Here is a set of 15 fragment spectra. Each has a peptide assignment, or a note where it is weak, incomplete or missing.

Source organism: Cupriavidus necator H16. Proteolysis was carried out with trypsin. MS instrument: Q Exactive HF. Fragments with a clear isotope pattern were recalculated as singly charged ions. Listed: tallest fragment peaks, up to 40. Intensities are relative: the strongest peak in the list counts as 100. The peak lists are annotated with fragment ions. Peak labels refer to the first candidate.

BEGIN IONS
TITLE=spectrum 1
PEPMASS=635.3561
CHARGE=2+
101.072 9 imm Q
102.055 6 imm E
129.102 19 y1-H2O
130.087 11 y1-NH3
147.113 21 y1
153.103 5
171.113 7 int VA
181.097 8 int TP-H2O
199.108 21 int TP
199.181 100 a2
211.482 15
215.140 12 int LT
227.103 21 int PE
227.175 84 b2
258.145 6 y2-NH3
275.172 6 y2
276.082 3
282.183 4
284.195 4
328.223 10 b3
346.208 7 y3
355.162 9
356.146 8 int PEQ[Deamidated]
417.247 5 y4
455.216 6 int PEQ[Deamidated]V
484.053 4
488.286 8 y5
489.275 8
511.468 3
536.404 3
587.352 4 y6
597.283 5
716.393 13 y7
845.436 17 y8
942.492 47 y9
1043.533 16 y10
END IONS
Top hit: ILTPEQ[Deamidated]VAAAQK
Est. probability: 0.99
Alternatives: none in contention
Bonds covered: 10 of 11 | From protein: Phasin (phaP1, Q0KBV4) | Organism: Cupriavidus necator

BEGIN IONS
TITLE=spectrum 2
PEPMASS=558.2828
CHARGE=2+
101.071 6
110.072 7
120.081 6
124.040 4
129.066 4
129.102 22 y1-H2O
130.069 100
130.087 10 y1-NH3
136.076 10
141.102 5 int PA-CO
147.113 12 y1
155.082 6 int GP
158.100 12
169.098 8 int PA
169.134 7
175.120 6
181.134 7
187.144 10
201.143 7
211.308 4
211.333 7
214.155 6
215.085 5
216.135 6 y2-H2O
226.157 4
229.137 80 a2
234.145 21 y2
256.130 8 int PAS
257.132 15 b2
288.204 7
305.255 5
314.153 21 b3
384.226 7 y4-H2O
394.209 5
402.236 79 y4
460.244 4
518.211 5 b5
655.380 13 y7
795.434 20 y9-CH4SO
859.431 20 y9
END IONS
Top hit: [Delta:H(2)C(2)]-VMGM[Oxidation]GPVPASK
Est. probability: 0.85
Alternatives: none in contention
Bonds covered: 7 of 10 | From protein: Acetyl-CoA acetyltransferase (phaA, P14611) | Organism: Cupriavidus necator

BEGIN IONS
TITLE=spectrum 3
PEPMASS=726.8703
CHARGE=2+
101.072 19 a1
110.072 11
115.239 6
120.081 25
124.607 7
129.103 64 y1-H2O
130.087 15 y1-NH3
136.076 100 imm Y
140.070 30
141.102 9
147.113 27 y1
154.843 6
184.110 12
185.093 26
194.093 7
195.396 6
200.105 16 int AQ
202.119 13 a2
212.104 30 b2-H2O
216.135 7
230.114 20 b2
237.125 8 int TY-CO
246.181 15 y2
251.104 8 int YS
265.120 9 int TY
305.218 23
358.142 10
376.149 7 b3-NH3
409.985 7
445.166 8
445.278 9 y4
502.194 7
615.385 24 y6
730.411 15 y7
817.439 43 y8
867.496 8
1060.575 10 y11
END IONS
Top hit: QTYSGVSN[Deamidated]GLAQVK
Est. probability: 0.99
Alternatives: none in contention
Bonds covered: 8 of 13 | From protein: Cation/multidrug efflux system outer membrane porin (acrC5, Q0K7R6) | Organism: Cupriavidus necator

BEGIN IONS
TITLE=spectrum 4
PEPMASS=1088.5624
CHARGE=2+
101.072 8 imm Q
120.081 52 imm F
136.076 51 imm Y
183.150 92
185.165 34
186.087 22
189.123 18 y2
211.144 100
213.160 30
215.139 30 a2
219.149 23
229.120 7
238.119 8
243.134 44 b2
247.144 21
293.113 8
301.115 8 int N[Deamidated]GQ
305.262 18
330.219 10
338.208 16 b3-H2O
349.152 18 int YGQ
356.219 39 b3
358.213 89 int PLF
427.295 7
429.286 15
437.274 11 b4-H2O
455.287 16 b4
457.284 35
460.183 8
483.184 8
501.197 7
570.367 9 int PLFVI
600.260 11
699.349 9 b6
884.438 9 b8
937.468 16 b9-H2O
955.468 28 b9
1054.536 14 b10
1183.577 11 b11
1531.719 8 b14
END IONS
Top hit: EILVEN[Deamidated]GQAVEYGQPLFVIG
Est. probability: 0.95
Alternatives: none in contention
Bonds covered: 10 of 19 | From protein: Biotin carboxyl carrier protein of acetyl-CoA carboxylase (accB, Q0K6X5) | Organism: Cupriavidus necator

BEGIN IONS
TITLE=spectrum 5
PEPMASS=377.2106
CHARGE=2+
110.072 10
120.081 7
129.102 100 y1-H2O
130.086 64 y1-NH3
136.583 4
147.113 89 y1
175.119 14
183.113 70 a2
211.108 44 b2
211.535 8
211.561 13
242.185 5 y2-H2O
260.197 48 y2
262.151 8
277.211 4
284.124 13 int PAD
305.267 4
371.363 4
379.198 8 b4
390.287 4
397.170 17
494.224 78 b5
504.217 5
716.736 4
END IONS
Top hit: [Delta:H(2)C(2)]-PSPADLK
Est. probability: 0.90
Alternatives: none in contention
Bonds covered: 4 of 6 | From protein: Ferric uptake regulation protein (fur, Q0K703) | Organism: Cupriavidus necator

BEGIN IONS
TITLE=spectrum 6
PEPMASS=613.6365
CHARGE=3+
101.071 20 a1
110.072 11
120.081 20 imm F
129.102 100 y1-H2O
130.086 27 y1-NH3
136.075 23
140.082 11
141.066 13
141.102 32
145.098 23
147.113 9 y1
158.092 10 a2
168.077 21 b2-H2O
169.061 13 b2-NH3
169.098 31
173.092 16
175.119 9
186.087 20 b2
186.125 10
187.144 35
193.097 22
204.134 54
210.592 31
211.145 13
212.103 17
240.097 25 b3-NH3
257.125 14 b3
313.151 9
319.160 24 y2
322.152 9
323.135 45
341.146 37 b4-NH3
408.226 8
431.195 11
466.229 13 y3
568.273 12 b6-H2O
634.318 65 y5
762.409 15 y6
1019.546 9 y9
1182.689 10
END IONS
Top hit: QGATLDSM[Oxidation]SGLKPAFD[Carbamidomethyl]K
Est. probability: 0.75
Alternatives: none in contention

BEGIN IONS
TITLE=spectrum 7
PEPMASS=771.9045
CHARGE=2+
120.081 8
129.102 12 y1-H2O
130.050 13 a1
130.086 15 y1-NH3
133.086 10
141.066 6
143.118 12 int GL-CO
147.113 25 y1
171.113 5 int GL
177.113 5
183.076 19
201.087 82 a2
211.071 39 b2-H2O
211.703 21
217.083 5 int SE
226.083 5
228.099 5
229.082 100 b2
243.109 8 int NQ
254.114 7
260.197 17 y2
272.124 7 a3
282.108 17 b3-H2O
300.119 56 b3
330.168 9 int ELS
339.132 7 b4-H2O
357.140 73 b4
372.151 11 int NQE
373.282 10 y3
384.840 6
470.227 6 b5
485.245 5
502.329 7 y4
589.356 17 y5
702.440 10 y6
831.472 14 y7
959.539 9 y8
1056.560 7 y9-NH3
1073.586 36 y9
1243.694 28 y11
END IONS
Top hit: [Acetyl]-DAAGLNQELSELLK
Est. probability: 0.80
Alternatives: none in contention

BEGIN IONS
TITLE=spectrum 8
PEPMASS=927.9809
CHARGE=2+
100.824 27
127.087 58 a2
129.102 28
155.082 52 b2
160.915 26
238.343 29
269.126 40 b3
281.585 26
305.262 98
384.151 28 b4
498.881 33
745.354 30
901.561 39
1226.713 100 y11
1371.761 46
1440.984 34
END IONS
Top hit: [Delta:H(2)C(2)]-GANDTGSPEVQVALLTTR
Est. probability: 0.40
Alternatives: none in contention

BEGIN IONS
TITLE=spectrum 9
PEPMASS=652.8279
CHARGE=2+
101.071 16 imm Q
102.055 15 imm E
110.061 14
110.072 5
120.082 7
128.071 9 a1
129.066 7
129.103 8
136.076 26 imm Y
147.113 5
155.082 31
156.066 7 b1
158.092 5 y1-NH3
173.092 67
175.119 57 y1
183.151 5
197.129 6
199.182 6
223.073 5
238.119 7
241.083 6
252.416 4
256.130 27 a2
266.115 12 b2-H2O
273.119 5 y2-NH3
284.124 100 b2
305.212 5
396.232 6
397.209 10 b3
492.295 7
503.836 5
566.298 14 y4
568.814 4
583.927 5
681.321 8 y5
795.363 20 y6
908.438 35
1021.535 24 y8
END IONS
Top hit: [Delta:H(2)C(2)]-EQILNDYLDR
Est. probability: 0.90
Alternatives: none in contention
Bonds covered: 7 of 9 | From protein: Transcription termination/antitermination protein NusA (nusA, Q0K9B8) | Organism: Cupriavidus necator

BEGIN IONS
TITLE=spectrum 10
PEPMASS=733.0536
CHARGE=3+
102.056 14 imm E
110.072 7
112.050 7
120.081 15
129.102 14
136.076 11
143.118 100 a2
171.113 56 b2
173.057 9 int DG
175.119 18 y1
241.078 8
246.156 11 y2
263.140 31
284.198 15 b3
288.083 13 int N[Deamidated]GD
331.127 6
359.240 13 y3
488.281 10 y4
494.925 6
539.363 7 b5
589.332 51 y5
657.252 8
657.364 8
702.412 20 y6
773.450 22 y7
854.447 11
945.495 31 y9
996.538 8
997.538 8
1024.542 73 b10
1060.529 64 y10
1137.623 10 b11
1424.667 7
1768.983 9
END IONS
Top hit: AVLVRPDGSEIN[Deamidated]GDALTELAR
Est. probability: 0.90
Alternatives: none in contention
Bonds covered: 13 of 20 | From protein: DNA gyrase subunit B (gyrB, Q0KFR6) | Organism: Cupriavidus necator

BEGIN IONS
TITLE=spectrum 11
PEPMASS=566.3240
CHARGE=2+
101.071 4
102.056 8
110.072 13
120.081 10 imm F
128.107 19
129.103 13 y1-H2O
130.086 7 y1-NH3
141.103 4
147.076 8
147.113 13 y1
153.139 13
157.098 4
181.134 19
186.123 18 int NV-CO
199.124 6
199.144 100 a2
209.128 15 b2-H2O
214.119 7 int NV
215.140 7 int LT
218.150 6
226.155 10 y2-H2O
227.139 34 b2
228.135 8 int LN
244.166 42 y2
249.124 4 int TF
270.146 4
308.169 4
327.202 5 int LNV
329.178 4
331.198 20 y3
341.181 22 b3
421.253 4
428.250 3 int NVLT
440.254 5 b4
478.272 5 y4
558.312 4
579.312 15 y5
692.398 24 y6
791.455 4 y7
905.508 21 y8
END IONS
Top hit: [Acetyl]-ALNVLTFSPK
Est. probability: 0.85
Alternatives: none in contention
Bonds covered: 8 of 9 | From protein: Large ribosomal subunit protein uL22 (rplV, Q0K624) | Organism: Cupriavidus necator

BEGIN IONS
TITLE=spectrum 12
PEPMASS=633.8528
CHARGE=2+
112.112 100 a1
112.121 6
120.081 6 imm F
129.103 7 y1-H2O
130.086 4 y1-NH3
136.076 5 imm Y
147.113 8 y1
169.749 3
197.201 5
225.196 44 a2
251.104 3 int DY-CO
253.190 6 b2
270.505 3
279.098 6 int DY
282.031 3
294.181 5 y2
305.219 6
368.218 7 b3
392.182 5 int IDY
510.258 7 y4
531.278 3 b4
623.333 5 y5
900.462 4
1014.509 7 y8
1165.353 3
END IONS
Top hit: [Delta:H(2)C(2)]-IIDYIISEFK
Est. probability: 0.90
Alternatives: none in contention
Bonds covered: 7 of 9 | From protein: Chaperone protein DnaK (dnaK, Q0K757) | Organism: Cupriavidus necator

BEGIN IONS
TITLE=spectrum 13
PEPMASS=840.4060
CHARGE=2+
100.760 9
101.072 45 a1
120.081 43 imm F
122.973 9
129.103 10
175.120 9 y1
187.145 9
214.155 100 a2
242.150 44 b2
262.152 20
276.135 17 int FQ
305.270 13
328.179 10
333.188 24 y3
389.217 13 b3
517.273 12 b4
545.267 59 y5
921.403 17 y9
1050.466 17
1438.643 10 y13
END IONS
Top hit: [Carbamidomethyl]-AIFQLEGGFDPDTGR
Est. probability: 0.70
Alternatives: none in contention

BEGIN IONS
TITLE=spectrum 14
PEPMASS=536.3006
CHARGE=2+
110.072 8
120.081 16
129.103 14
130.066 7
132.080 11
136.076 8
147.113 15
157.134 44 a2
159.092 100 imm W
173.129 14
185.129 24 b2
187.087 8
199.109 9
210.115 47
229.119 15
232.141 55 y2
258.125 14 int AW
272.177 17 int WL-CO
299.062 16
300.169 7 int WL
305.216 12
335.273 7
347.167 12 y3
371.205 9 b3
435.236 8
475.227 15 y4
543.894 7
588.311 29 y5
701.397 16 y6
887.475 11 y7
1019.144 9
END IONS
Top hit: IAWLIQN[Deamidated]GR
Est. probability: 0.99
Alternatives: none in contention
Bonds covered: 6 of 8 | From protein: DNA 3'-5' helicase (uvrD2, Q0K842) | Organism: Cupriavidus necator

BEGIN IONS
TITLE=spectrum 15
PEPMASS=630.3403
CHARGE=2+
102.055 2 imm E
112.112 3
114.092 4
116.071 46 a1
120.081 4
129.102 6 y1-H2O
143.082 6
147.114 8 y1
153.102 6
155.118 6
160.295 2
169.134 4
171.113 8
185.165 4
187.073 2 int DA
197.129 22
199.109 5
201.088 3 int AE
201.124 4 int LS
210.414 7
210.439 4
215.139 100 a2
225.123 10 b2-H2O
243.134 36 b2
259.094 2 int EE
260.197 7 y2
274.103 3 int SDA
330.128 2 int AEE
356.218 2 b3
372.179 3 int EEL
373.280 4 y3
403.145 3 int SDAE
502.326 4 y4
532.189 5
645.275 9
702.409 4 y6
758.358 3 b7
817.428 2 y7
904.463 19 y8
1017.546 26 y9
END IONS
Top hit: [Acetyl]-TVLSDAEELLK
Est. probability: 0.80
Alternatives: none in contention